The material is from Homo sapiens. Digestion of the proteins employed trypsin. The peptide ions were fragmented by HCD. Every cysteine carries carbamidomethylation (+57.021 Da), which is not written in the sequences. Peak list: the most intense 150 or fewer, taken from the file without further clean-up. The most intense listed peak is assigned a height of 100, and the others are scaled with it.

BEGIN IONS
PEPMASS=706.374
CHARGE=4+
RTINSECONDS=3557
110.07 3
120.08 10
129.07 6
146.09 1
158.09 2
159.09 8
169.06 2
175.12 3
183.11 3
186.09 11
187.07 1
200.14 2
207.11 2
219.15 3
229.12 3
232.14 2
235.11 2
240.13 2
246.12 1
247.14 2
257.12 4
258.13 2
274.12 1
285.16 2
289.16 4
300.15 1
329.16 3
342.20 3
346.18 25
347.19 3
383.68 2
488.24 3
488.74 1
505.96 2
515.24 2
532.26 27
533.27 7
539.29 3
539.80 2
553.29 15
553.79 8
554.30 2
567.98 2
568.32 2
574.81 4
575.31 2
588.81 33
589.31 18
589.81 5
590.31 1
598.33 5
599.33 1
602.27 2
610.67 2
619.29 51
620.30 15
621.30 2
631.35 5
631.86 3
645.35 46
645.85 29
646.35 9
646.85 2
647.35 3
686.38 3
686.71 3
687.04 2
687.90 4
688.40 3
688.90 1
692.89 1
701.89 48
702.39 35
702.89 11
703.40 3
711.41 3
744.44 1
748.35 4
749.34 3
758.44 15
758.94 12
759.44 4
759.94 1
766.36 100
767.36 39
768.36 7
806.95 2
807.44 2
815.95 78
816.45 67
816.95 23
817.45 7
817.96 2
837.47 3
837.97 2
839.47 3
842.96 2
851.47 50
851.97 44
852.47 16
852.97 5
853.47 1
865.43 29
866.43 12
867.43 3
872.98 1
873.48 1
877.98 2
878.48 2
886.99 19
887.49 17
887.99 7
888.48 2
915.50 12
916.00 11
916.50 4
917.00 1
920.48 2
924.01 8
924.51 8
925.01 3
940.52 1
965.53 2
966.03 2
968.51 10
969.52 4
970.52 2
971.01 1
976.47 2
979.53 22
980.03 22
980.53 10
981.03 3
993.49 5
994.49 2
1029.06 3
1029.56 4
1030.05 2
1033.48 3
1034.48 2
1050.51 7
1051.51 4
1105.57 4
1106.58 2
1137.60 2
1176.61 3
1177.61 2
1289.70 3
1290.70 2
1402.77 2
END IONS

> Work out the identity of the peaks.
175.12 = y1; 232.14 = y2; 289.16 = y3; 346.18 = y4; 532.26 = y5; 619.29 = y6; 766.36 = y7; 383.68 = y7^2; 865.43 = y8; 993.49 = y9; 1050.51 = y10; 598.33 = b5; 711.41 = b6; 839.47 = b8; 968.51 = b9; 1105.57 = b10; 553.29 = b10^2; 1176.61 = b11; 588.81 = b11^2; 1289.70 = b12; 645.35 = b12^2; 1402.77 = b13; 701.89 = b13^2; 758.44 = b14^2; 505.96 = b14^3; 815.95 = b15^2; 851.47 = b16^2; 567.98 = b16^3; 886.99 = b17^2; 915.50 = b18^2; 610.67 = b18^3; 979.53 = b19^2; 1029.06 = b20^2; 686.38 = b20^3; 158.09 = y1-17; 329.16 = y4-17; 515.24 = y5-17; 602.27 = y6-17; 748.35 = y7-18; 749.34 = y7-17; 976.47 = y9-17; 488.24 = y9-18^2; 1033.48 = y10-17; 692.89 = b13-18^2; 806.95 = b15-18^2; 877.98 = b17-18^2; 1137.60 = b22-17^2; 940.52 = a9; 129.07 = internal GA; 186.09 = internal GQ; 187.07 = internal DA; 207.11 = internal FS-28; 219.15 = internal VF-28; 229.12 = internal LD; 235.11 = internal FS; 246.12 = internal SW-28; 247.14 = internal VF; 257.12 = internal AGQ; 274.12 = internal SW; 285.16 = internal GQV; 300.15 = internal ELG; 342.20 = internal LLD; 110.07 = immonium H; 120.08 = immonium F; 159.09 = immonium W; 258.13 = internal AGQ+i; 347.19 = y4+i; 488.74 = y9-18^2+i; 533.27 = y5+i; 553.79 = b10^2+i; 554.30 = b10^2+2i; 568.32 = b16^3+i; 589.31 = b11^2+i; 589.81 = b11^2+2i; 590.31 = b11^2+3i; 599.33 = b5+i; 620.30 = y6+i; 621.30 = y6+2i; 645.85 = b12^2+i; 646.35 = b12^2+2i; 646.85 = b12^2+3i; 686.71 = b20^3+i; 687.04 = b20^3+2i; 702.39 = b13^2+i; 702.89 = b13^2+2i; 703.40 = b13^2+3i; 758.94 = b14^2+i; 759.44 = b14^2+2i; 759.94 = b14^2+3i; 767.36 = y7+i; 816.45 = b15^2+i; 816.95 = b15^2+2i; 817.45 = b15^2+3i; 851.97 = b16^2+i; 852.47 = b16^2+2i; 852.97 = b16^2+3i; 866.43 = y8+i; 867.43 = y8+2i; 878.48 = b17-18^2+i; 887.49 = b17^2+i; 887.99 = b17^2+2i; 888.48 = b17^2+3i; 916.00 = b18^2+i; 916.50 = b18^2+2i; 917.00 = b18^2+3i; 969.52 = b9+i; 970.52 = b9+2i; 980.03 = b19^2+i; 980.53 = b19^2+2i; 981.03 = b19^2+3i; 994.49 = y9+i; 1029.56 = b20^2+i; 1030.05 = b20^2+2i; 1034.48 = y10-17+i; 1051.51 = y10+i; 1106.58 = b10+i; 1177.61 = b11+i; 1290.70 = b12+i

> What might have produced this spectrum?
#1 ARQLELGAEHALLLDAAGQVFSWGGGR (99%)

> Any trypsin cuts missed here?
Missed cleavage count: 1; located after R2.

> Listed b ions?
b5, b6, b8, b9, b10, b11, b12, b13, b14, b15, b16, b17, b18, b19 and b20.